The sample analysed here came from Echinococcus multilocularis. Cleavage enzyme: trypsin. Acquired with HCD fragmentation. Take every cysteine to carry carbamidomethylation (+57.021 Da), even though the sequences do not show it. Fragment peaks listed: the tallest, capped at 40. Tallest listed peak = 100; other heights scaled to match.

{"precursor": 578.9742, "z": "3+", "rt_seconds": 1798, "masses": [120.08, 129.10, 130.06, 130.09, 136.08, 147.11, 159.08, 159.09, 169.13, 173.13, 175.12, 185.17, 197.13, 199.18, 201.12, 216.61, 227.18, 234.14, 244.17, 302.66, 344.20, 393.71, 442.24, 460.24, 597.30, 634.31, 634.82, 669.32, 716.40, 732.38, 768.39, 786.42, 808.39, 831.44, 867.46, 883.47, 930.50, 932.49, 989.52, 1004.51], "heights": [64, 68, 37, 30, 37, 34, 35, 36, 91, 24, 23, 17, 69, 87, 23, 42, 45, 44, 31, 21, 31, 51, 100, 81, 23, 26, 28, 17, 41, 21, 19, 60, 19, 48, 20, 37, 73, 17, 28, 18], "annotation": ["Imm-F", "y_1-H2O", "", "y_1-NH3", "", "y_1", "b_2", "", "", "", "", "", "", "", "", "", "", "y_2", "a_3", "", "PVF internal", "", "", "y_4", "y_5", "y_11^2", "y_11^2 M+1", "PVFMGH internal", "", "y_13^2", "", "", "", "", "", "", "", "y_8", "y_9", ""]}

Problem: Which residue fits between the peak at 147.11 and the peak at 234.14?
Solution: A difference of 87.03 is observed; it matches serine (S), residue mass 87.03.

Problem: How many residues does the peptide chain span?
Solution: 16 amino acid residues.

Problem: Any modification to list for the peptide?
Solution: Nope.

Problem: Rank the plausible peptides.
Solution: TGIPVFMGHVVHPESK, 0.99